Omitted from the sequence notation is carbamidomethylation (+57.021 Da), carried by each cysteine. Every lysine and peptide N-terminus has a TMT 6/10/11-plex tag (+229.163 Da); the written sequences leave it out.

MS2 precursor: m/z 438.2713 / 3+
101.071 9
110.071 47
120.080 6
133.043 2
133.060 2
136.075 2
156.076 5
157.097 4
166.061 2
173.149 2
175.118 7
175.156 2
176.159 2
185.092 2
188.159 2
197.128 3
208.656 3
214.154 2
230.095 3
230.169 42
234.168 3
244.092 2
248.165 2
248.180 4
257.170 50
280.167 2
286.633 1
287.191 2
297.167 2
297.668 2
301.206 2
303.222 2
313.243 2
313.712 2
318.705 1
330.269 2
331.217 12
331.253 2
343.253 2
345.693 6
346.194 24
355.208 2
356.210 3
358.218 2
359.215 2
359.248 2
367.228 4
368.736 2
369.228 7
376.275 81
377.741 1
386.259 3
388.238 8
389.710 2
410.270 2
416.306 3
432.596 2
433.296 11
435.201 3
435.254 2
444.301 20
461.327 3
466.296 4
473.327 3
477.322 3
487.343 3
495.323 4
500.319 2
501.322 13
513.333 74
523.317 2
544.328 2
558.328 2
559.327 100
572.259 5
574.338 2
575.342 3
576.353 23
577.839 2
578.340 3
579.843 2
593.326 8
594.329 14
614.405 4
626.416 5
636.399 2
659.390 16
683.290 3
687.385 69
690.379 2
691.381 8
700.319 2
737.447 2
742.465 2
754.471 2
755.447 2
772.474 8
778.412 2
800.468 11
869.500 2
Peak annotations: 101.071 (imm(Q)); 110.071 (imm(H)); 230.169 (intact tag); 244.092 (int(DQ)); 257.170 (y2(2+)); 303.222 (a1); 313.712 (y3(2+)); 331.217 (b1); 359.248 (y1-NH3); 369.228 (y4-NH3(2+)); 376.275 (y1); 377.741 (y4(2+)); 416.306 (a2); 432.596 (prec-NH3(3+)); 435.254 (y5(2+)); 444.301 (b2); 495.323 (y2-H2O); 513.333 (y2); 559.327 (b3); 626.416 (y3); 659.390 (a4); 687.385 (b4); 737.447 (y4-NH3); 754.471 (y4); 772.474 (a5); 800.468 (b5); 869.500 (y5)
Proposed peptide: TIDQIHK (prob. 99%)
Mods: only the fixed ones
Monoisotopic mass: 1311.7916 Da
Backbone bonds with an ion: 6 of 6
Residues whose order the peaks leave open: none

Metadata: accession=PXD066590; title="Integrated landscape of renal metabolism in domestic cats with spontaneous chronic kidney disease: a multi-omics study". Species of origin: Felis catus. Experimental condition: material: kidney cortex. For digestion, trypsin was used. The measurements were made on Orbitrap Fusion Lumos.